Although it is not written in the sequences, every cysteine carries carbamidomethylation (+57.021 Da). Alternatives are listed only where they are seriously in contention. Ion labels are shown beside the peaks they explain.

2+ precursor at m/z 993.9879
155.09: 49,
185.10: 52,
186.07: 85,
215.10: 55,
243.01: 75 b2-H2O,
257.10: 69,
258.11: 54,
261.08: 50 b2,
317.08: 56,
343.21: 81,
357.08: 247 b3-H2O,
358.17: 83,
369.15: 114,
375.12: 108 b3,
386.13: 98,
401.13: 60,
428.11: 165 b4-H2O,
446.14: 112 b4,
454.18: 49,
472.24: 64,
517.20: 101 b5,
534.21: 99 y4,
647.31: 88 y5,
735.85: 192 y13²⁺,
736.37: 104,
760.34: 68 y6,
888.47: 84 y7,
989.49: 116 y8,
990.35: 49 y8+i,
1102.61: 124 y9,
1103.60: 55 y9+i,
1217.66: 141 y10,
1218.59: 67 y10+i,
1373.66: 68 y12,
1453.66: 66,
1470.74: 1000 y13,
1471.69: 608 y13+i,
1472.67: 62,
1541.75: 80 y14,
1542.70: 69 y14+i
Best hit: EMNAAPGVDLTQLLNNMR
Confidence in the match: 0.99
PTMs: none; Molecular formula: C82H139N25O28S2; Monoisotopic mass: 1985.9663 Da; Explained intensity: 76%; Backbone bonds with an ion: 12 of 17; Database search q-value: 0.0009; Peptide ends: one end was not made by the enzyme

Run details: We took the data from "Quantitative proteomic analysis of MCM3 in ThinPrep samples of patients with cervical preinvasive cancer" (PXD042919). Taxon: Homo sapiens. The sample: material: cervical cytology cells (ThinPrep liquid-based sample); method: Orbitrap Fusion Lumos, DDA. Protein cleavage by trypsin. MS2 resolution: low (0.5 m/z tolerance).